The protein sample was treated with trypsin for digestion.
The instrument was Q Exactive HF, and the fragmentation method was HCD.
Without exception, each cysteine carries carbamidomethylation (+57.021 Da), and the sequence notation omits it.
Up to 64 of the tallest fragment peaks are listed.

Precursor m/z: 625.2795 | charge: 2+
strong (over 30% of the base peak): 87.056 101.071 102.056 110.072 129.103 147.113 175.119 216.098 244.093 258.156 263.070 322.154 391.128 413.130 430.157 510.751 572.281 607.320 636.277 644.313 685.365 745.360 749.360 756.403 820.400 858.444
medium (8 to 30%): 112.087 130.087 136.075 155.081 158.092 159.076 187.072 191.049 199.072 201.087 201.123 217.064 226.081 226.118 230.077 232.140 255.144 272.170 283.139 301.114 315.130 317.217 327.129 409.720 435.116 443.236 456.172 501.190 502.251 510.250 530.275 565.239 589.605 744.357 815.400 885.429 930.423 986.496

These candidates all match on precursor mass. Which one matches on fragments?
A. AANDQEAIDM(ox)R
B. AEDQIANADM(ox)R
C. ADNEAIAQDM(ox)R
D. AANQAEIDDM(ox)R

C, namely ADNEAIAQDM(ox)R.

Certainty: 99%
Annotation:
175.119	y1
322.154	y2
565.239	y4
636.277	y5
749.360	y6
820.400	y7
187.072	b2
301.114	b3
430.157	b4
501.190	b5
158.092	y1-17
258.156	y2-64
572.281	y5-64
685.365	y6-64
756.403	y7-64
413.130	b4-17
159.076	a2
315.130	internal NEA
87.056	Imm-N
101.071	Imm-Q
102.056	Imm-E
112.087	Imm-R-17
Likely interfering peptide: M(ox)DQLTNSGGGPR, charge 2, m/z 624.79; its peaks: b2 263.070, y2 272.170, b3 391.128, y5 443.236, y7 644.313, y8 745.360, y9 858.444, y10 986.496